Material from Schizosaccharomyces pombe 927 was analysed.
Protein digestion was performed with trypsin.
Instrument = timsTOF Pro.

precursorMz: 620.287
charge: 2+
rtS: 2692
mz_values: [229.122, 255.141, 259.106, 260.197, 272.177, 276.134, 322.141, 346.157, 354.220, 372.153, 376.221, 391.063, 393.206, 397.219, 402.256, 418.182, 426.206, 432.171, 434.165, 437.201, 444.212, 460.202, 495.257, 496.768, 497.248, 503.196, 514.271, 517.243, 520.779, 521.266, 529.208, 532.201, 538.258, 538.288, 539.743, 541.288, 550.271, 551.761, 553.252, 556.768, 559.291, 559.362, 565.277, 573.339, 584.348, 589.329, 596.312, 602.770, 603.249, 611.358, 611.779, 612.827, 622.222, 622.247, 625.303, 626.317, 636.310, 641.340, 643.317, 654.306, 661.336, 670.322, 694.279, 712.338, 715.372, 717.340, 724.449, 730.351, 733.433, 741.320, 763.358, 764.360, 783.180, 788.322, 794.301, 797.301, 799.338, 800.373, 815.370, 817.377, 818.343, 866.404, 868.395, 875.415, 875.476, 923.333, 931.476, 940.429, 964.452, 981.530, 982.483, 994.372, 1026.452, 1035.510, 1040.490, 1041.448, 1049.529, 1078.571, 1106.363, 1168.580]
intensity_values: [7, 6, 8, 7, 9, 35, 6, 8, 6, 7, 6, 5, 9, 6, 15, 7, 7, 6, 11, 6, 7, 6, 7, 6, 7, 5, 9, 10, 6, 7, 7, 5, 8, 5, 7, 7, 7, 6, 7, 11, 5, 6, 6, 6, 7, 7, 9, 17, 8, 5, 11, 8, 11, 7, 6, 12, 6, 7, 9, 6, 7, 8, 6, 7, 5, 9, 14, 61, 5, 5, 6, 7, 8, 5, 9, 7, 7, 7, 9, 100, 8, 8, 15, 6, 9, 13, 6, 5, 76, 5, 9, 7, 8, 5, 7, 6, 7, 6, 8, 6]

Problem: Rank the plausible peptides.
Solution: FQFSSEQNPR
How sure: 0.99

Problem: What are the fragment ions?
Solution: 514.271 is y4 | 643.317 is y5 | 730.351 is y6 | 817.377 is y7 | 964.452 is y8 | 276.134 is b2 | 255.141 is y2-NH3 | 497.248 is y4-NH3 | 625.303 is y5-H2O | 712.338 is y6-H2O | 259.106 is b2-NH3 | 611.779 is precursor-NH3 2+ | 322.141 is int(FSS) | 372.153 is int(EQN) | 432.171 is int(SSEQ)

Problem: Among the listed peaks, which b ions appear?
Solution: b2.

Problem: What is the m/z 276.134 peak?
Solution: m/z 276.134, ion b2, the first 2 residues (FQ), charge 1+.

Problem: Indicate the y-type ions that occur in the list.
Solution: y4, y5, y6, y7 and y8.